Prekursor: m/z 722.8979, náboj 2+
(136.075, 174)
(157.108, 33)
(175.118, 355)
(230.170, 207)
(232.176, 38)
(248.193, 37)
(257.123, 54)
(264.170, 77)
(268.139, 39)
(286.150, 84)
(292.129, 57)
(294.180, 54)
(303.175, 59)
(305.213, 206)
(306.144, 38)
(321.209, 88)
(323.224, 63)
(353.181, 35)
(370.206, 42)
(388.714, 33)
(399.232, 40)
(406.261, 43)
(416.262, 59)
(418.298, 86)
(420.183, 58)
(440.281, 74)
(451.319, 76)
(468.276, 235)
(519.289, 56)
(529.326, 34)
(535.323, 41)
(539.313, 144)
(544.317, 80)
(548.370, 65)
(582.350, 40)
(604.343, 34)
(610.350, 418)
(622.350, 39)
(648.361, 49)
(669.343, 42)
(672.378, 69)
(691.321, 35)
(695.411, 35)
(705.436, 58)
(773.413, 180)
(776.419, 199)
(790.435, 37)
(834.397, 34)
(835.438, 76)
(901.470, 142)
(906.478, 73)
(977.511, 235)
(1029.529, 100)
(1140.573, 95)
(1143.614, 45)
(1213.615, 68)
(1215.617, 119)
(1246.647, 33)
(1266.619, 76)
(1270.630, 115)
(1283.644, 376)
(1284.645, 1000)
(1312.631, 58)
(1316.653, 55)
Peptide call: [TMTpro]-YAAYQQLQR
How sure: very high, 99%
Elemental formula: C59[13C]7H102N16[15N]2O18; Share of listed intensity explained: 44%; Bond coverage: 8 of 8; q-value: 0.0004; Species: Mus musculus; Observed mass: 1443.781 Da; Residues whose order the peaks leave open: none
Marked peaks:
(136.075, 174) (Y immonium)
(157.108, 33) (y1-H2O)
(175.118, 355) (y1)
(230.170, 207) (n/a)
(232.176, 38) (n/a)
(248.193, 37) (n/a)
(257.123, 54) (n/a)
(264.170, 77) (n/a)
(268.139, 39) (n/a)
(286.150, 84) (y2-NH3)
(292.129, 57) (n/a)
(294.180, 54) (n/a)
(303.175, 59) (y2)
(305.213, 206) (cleaved tag)
(306.144, 38) (internal-AAY)
(321.209, 88) (n/a)
(323.224, 63) (n/a)
(353.181, 35) (n/a)
(370.206, 42) (internal-QQL)
(388.714, 33) (n/a)
(399.232, 40) (y3-NH3)
(406.261, 43) (n/a)
(416.262, 59) (y3)
(418.298, 86) (n/a)
(420.183, 58) (internal-YQQ)
(440.281, 74) (a1)
(451.319, 76) (n/a)
(468.276, 235) (b1)
(519.289, 56) (n/a)
(529.326, 34) (n/a)
(535.323, 41) (n/a)
(539.313, 144) (b2)
(544.317, 80) (y4)
(548.370, 65) (n/a)
(582.350, 40) (a3)
(604.343, 34) (n/a)
(610.350, 418) (b3)
(622.350, 39) (n/a)
(648.361, 49) (n/a)
(669.343, 42) (n/a)
(672.378, 69) (y5)
(691.321, 35) (n/a)
(695.411, 35) (n/a)
(705.436, 58) (n/a)
(773.413, 180) (b4)
(776.419, 199) (n/a)
(790.435, 37) (n/a)
(834.397, 34) (n/a)
(835.438, 76) (y6)
(901.470, 142) (b5)
(906.478, 73) (y7)
(977.511, 235) (y8)
(1029.529, 100) (b6)
(1140.573, 95) (n/a)
(1143.614, 45) (n/a)
(1213.615, 68) (n/a)
(1215.617, 119) (n/a)
(1246.647, 33) (n/a)
(1266.619, 76) (n/a)
(1270.630, 115) (n/a)
(1283.644, 376) (n/a)
(1284.645, 1000) (n/a)
(1312.631, 58) (n/a)
(1316.653, 55) (n/a)

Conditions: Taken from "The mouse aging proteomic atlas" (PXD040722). The sample is from Mus musculus. Sample conditions: strain: C57BL/6J; genotype: wild type; mixed in run: ages 6, 15, 24 and 30 months. Digestion enzyme: trypsin. Acquisition was done on Orbitrap Fusion Lumos.